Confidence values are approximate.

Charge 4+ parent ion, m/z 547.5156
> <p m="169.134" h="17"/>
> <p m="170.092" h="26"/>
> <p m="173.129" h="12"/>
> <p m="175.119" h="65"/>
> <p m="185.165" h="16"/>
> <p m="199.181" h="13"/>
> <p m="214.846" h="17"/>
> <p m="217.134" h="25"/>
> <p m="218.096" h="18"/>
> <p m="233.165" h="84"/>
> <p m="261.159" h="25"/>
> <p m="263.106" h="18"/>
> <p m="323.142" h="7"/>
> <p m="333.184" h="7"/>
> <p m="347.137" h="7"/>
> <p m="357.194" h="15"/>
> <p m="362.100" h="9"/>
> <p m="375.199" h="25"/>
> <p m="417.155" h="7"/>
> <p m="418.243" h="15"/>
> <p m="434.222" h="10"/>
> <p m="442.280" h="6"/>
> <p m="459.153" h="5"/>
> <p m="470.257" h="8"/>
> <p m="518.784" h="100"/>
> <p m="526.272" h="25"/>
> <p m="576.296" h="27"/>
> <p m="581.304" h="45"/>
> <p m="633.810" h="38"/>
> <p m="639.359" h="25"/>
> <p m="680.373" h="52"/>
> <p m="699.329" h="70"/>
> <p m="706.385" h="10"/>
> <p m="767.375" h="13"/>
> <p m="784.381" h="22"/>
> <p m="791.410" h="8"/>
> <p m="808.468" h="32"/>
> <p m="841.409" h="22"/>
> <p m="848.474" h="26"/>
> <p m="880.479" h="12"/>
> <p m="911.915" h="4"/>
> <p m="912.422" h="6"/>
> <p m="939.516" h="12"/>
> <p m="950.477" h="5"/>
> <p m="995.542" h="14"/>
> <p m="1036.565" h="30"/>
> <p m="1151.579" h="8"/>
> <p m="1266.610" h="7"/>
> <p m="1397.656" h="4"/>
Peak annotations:
  175.119 y1
  418.243 y3
  581.304 y4
  680.373 y5
  808.468 y6
  939.516 y7
  470.257 y7(2+)
  1036.565 y8
  518.784 y8(2+)
  1151.579 y9
  576.296 y9(2+)
  1266.610 y10
  633.810 y10(2+)
  1397.656 y11
  699.329 y11(2+)
  784.381 y13(2+)
  841.409 y14(2+)
  261.159 b2
  375.199 b3
  357.194 b3-18
  233.165 a2
  362.100 MDD internal
  417.155 NMNG internal
  459.153 MDDP internal
Top hit: FINMNGLMDDPMKVYKDR (prob. 0.99)
Chemical formula: C95H151N25O28S3
Matched intensity: 68%
Measured neutral mass: 2186.033 Da
Order not shown by the fragments: F1-I2, G6-L7, K16-D17

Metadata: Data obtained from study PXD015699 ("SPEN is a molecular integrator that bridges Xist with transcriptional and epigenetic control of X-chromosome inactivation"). The sample under study is from Mus musculus. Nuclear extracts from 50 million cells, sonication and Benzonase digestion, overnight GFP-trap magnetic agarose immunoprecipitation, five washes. Experimental condition: material: nuclear extract; extract: GFP-trap immunoprecipitate. Protease for the digest: trypsin. Setup: Q Exactive HF-X, HCD.